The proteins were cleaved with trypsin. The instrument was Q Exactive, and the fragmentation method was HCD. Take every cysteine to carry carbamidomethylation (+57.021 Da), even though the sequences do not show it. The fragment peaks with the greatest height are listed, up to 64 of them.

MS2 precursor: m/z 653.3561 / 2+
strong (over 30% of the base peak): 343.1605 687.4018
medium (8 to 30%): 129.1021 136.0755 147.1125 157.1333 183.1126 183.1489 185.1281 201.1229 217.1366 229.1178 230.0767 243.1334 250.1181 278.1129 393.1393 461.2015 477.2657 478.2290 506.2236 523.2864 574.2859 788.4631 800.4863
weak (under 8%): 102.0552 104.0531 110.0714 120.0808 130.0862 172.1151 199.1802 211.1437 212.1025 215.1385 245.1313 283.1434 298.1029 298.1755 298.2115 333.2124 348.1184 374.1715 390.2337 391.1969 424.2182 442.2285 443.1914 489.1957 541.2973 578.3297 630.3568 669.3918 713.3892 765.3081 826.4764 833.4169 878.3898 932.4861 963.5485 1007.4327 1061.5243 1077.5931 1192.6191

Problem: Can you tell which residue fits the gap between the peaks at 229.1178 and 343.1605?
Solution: Gap: 114.0427 | Match: asparagine (N) | Residue mass: 114.0429

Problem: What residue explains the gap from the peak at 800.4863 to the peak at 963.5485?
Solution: Taking the difference yields 163.0622, in agreement with tyrosine (Y), residue mass 163.0633.

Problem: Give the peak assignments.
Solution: 147.1125 (y1 +K), 333.2124 (y3 +SV), 390.2337 (y4 +G), 477.2657 (y5 +S), 687.4018 (y7 +PI), 800.4863 (y8 +L), 963.5485 (y9 +Y), 1077.5931 (y10 +N), 1192.6191 (y11 +D), 229.1178 (b2 +LD), 343.1605 (b3 +N), 506.2236 (b4 +Y), 129.1021 (y1-H2O), 130.0862 (y1-NH3), 669.3918 (y7-H2O), 489.1957 (b4-NH3), 201.1229 (a2), 478.2290 (a4), 183.1489 (LP-CO internal), 211.1437 (LP internal), 230.0767 (DN internal), 250.1181 (NY-CO internal), 278.1129 (NY internal), 298.1755 (PIS internal), 391.1969 (NYL internal), 393.1393 (DNY internal), 442.2285 (PISGS internal), 541.2973 (PISGSV internal), 136.0755 (immonium Y)

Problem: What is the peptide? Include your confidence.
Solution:
  LDNYLPISGSVK (99%)

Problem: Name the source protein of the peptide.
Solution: Probable D-serine dehydratase (dsdA, B5Y6G7, Coprothermobacter proteolyticus), residues 96 to 107.

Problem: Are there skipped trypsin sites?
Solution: The peptide contains none.

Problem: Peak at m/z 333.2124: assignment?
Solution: You are looking at y3 at m/z 333.2124, which corresponds to the last 3 residues (SVK), charge 1+.